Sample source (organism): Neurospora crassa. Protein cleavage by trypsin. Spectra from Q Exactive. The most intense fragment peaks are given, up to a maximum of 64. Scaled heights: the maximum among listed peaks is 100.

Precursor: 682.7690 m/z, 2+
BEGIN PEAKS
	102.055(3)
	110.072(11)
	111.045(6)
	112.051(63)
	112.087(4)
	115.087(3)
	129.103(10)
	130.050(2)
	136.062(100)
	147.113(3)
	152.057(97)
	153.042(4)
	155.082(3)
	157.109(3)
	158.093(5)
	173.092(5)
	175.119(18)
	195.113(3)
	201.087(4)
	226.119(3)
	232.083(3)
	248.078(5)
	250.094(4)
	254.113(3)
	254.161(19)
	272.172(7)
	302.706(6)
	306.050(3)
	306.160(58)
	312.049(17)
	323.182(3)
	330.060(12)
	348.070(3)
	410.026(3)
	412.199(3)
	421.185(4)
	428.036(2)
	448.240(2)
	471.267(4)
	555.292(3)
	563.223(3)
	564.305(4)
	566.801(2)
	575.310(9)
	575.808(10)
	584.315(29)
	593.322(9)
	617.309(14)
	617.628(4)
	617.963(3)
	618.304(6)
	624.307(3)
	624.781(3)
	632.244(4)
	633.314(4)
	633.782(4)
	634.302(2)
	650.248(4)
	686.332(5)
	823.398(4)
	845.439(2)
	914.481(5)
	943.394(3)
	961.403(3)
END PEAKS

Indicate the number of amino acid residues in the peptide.
12 residues.

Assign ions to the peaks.
  306.160 y2
  175.119 y1
  617.309 y5
  110.072 imm H
  686.332 y6-H3PO4
  173.092 a2
  158.093 y1-NH3
  112.087 imm R-NH3
  201.087 b2
  633.782 precursor-H3PO4++
  650.248 b7-H3PO4
  421.185 y3
  563.223 b6-H2O
  412.199 y7-H3PO4++
  102.055 a1
  254.113 b3-H2O
  157.109 y1-H2O
  961.403 b10-H3PO4

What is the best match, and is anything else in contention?
EAAGDHS[Phospho]PVDMR (firm, 99%)

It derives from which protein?
ADF-H domain-containing protein (NCU00432, U9W3H7), residues 459 to 470.

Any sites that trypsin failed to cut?
No missed cleavages.